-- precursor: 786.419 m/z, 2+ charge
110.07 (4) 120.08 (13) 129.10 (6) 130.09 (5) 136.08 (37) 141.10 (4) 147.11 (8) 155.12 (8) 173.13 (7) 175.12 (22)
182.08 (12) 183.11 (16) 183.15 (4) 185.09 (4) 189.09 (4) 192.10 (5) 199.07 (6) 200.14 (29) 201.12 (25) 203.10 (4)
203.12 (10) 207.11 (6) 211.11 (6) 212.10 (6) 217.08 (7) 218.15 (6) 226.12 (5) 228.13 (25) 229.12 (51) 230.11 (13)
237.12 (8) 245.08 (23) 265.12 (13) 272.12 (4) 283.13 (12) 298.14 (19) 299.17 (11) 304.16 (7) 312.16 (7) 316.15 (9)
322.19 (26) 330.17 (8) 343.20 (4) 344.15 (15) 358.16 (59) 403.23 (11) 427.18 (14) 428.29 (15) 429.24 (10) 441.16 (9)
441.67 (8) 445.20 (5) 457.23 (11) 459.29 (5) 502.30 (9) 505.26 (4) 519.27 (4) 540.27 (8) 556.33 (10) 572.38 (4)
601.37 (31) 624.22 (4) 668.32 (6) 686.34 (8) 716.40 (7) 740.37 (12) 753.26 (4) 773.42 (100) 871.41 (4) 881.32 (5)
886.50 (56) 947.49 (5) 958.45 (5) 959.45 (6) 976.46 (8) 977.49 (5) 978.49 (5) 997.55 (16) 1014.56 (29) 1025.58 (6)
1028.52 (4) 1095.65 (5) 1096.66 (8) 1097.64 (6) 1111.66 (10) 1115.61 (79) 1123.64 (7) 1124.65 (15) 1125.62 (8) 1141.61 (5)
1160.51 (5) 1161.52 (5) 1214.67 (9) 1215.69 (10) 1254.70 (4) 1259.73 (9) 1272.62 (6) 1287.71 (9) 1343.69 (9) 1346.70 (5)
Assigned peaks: 175.12 y1 +R, 304.16 y2 +E, 403.23 y3 +V, 502.30 y4 +V, 601.37 y5 +V, 716.40 y6 +D, 773.42 y7 +G, 886.50 y8 +I, 1014.56 y9 +Q, 1115.61 y10 +T, 1214.67 y11 +V, 229.12 b2 +ID, 358.16 b3 +E, 457.23 b4 +V, 686.34 b6 +TQ, 211.11 b2-H2O, 540.27 b5-H2O, 668.32 b6-H2O, 201.12 a2, 330.17 a3, 212.10 TQ-H2O internal, 217.08 DE-CO internal, 230.11 TQ internal, 245.08 DE internal, 272.12 GDV internal, 299.17 QIG internal, 343.20 TQI internal, 344.15 DEV internal, 445.20 DEVT internal
Sequence: IDEVTQIGDVVVER
Assignment confidence: 99%
Elemental formula: C67H114N18O25; Monoisotopic mass: 1570.8203 Da; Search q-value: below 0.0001; Neutral mass: 1570.823 Da; Order not fixed by the main ion series: I1-D2

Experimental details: Protease: trypsin. Fragmentation used: HCD.